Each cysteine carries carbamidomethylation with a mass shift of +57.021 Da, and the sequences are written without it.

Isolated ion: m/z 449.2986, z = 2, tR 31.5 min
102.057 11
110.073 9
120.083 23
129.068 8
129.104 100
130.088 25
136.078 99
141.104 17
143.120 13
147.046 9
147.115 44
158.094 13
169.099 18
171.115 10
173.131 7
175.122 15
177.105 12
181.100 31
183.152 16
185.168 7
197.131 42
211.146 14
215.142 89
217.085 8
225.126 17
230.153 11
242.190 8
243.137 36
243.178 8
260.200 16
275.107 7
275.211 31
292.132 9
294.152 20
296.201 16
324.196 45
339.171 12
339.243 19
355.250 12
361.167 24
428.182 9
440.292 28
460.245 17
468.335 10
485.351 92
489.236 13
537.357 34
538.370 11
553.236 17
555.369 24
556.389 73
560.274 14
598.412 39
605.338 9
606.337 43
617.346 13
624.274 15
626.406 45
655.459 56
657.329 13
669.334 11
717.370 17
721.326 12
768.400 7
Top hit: ELVAPIKK, very strong
Modifications: none
Molecular formula: C42H76N10O11
Error: +14.6 ppm
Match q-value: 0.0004
Measured neutral mass: 896.583 Da
Peak labels: {"129.104": "y1-H2O+", "485.351": "y4+", "215.142": "a2+", "556.389": "y5+", "655.459": "y6+", "324.196": "b3-H2O+", "147.115": "y1+", "243.137": "b2+", "275.211": "y2+", "440.292": "prec-H2O++", "130.088": "y1-NH3+", "339.243": "internal PIK", "225.126": "b2-H2O+", "102.057": "a1+", "243.178": "y4++"}

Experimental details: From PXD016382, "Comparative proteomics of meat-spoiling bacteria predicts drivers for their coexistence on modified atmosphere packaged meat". The sample: material: bacterial cells; medium: meat simulation medium; time: exponential growth phase. Digested with trypsin. Instrument = Q Exactive HF-X; fragmentation = HCD.